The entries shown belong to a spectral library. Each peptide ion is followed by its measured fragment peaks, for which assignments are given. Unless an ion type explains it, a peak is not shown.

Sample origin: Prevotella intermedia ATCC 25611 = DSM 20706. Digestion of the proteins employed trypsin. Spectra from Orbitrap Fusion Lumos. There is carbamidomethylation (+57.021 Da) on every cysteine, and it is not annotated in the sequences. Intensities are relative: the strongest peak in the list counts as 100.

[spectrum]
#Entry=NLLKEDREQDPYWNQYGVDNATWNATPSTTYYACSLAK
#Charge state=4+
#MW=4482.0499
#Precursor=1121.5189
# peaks
129.102 <5> = y1-H2O
136.075 <8> = Imm-Y
147.112 <5> = y1
157.097 <5> = internal-GV
159.091 <38> = Imm-W
185.092 <5> = internal-PS
186.087 <6> = internal-NA
200.139 <19> = a2
218.150 <5> = y2
228.134 <10> = b2
243.109 <5> = internal-NQ
288.134 <5> = internal-TW
301.129 <10> = internal-WN
341.218 <8> = b3
578.295 <12> = y5
621.308 <16> = b10++
649.333 <22> = y6
681.324 <12> = y12++
689.302 <5> = internal-PYWNQ
751.367 <8> = b12++
812.396 <26> = y7
844.406 <5> = b13++
844.909 <8> = b13++ 13C
957.449 <8> = y8-H2O
965.454 <6> = b15++
975.458 <20> = y8
1046.991 <8> = b16++
1076.503 <17> = y9
1126.585 <6> = b9
1177.550 <12> = y10
1241.608 <44> = b10
1264.583 <13> = y11
1265.583 <13> = y11 13C
1275.074 <6> = b21++
1316.602 <10> = b22-H2O++
1325.610 <6> = b22++
1361.638 <100> = y12
1418.656 <5> = b23++
1462.681 <14> = y13
1501.728 <10> = b12
1533.720 <7> = y14
1687.796 <6> = b13
Match probability: 0.99

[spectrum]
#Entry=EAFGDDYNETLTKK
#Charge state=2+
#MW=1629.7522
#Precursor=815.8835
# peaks
120.080 <100> = Imm-F
129.102 <20> = y1-H2O
136.076 <9> = Imm-Y
147.112 <22> = y1
173.092 <37> = a2
183.076 <15> = b2-H2O
201.087 <61> = b2
205.096 <12> = internal-FG
230.150 <13> = internal-TK
275.208 <24> = y2
288.083 <10> = internal-GDD
320.124 <28> = internal-FGD
330.145 <26> = b3-H2O
348.156 <8> = b3
376.256 <22> = y3
387.167 <8> = b4-H2O
435.152 <23> = internal-FGDD
458.223 <7> = internal-NETL
489.341 <19> = y4
498.775 <7> = y8++
556.282 <9> = y9++
590.388 <26> = y5
613.797 <13> = y10++
617.220 <8> = b6-H2O
642.309 <19> = y11++
701.419 <7> = y6-H2O
715.844 <34> = y12++
716.346 <41> = y12++ 13C
719.429 <15> = y6
751.366 <6> = y13++
806.881 <19> = precursor-H2O++
833.474 <42> = y7
996.539 <30> = y8
1094.543 <9> = y9-NH3
1111.566 <39> = y9
1226.589 <28> = y10
1265.600 <11> = y11-H2O
1266.599 <14> = y11-NH3
1283.614 <78> = y11
1430.677 <19> = y12
Match probability: 0.99

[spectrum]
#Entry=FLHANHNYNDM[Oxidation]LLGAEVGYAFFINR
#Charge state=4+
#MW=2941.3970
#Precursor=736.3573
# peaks
110.071 <6> = Imm-H
120.080 <33> = Imm-F
136.076 <84> = Imm-Y
175.119 <19> = y1
193.097 <23> = internal-GY-CO
221.092 <18> = internal-GY
272.136 <10> = y2-NH3
398.220 <8> = b3
402.246 <38> = y3
532.286 <8> = y4-NH3
549.315 <66> = y4
613.771 <30> = b10++
614.271 <35> = b10++ 13C
687.289 <90> = b11++
696.383 <98> = y5
743.831 <78> = b12++
767.420 <85> = y6
800.374 <30> = b13++
820.377 <13> = b14-NH3++
828.884 <69> = b14++
864.402 <46> = b15++
928.923 <42> = b16++
930.484 <35> = y7
987.505 <100> = y8
1006.964 <14> = b18++
1086.577 <12> = y9
1087.571 <16> = y9 13C
1599.731 <11> = b13
Match probability: 0.99

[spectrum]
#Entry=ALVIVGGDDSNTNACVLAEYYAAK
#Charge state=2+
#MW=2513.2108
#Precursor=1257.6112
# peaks
129.102 <5> = y1-H2O
130.086 <3> = y1-NH3
136.076 <2> = Imm-Y
147.113 <4> = y1
157.133 <9> = a2
185.128 <43> = b2
185.165 <11> = internal-LV-CO
213.160 <10> = internal-LV
218.150 <7> = y2
284.197 <100> = b3
289.187 <14> = y3
312.229 <3> = internal-VIV
314.172 <2> = internal-LAE
326.244 <3> = internal-LVI
345.104 <3> = internal-GGDD
364.150 <3> = internal-AEY
369.286 <10> = a4
397.281 <32> = b4
398.170 <4> = internal-YYA
452.250 <16> = y4
468.354 <3> = a5
496.349 <5> = b5
527.214 <3> = internal-AEYY
615.314 <20> = y5
744.355 <17> = y6
815.393 <25> = y7
928.475 <23> = y8
1027.543 <9> = y9
1187.574 <15> = y10
1372.650 <8> = y12
1473.700 <7> = y13
1587.741 <4> = y14
1674.771 <4> = y15
1675.778 <5> = y15 13C
1904.831 <2> = y17
Match probability: 0.99

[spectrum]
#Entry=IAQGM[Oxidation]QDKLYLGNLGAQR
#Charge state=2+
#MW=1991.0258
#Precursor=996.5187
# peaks
175.119 <11> = y1
185.128 <6> = b2
257.123 <7> = internal-AQG
313.187 <8> = b3
431.236 <13> = y4
544.318 <12> = y5
715.385 <40> = y7
828.467 <34> = y8
840.428 <11> = y15++
840.931 <15> = y15++ 13C
895.950 <13> = y16-NH3++
964.520 <100> = precursor-CH4SO++
988.001 <11> = precursor-NH3++
991.531 <68> = y9
1104.614 <44> = y10
1232.703 <22> = y11
1347.738 <20> = y12
1458.775 <8> = y13-NH3
1615.848 <11> = y15-CH4SO
Match probability: 0.99